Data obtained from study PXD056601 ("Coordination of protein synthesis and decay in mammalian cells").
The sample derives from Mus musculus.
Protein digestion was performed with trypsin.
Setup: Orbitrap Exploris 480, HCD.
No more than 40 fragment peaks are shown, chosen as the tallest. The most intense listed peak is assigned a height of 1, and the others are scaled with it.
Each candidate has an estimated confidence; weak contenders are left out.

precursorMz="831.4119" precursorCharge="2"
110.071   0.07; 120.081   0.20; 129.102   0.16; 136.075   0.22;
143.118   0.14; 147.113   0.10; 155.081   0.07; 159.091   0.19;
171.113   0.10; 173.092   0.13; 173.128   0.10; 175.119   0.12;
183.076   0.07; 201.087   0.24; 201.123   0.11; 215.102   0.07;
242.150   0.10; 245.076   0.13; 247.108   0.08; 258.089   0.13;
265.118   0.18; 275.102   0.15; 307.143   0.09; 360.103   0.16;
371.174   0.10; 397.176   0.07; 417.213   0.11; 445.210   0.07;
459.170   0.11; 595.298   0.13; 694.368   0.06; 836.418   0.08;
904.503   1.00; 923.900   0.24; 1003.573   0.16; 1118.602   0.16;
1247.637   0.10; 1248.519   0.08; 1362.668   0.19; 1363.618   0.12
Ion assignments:
- y_1, 175.119
- y_4, 595.298
- y_5, 694.368
- y_7, 904.503
- y_8, 1003.573
- y_9, 1118.602
- y_10, 1247.637
- y_11, 1362.668
- b_2, 201.087
- b_2-H2O, 183.076
- b_4-H2O, 397.176
- a_2, 173.092
- internal-AV-CO, 143.118
- internal-AV, 171.113
- internal-VD, 215.102
- internal-DE, 245.076
- internal-DED, 360.103
- internal-VDED, 459.170
- immonium F, 120.081
- immonium W, 159.091
Assignment: EAVDEDVPLVSFWR
Match probability: 0.99
Formula: C76H112N18O24
Precursor error: -0.3 ppm
Intensity explained: 60%
Bond coverage: 9 of 13
Stretches of unproven order: E1-A2, P8-L9, S11-W13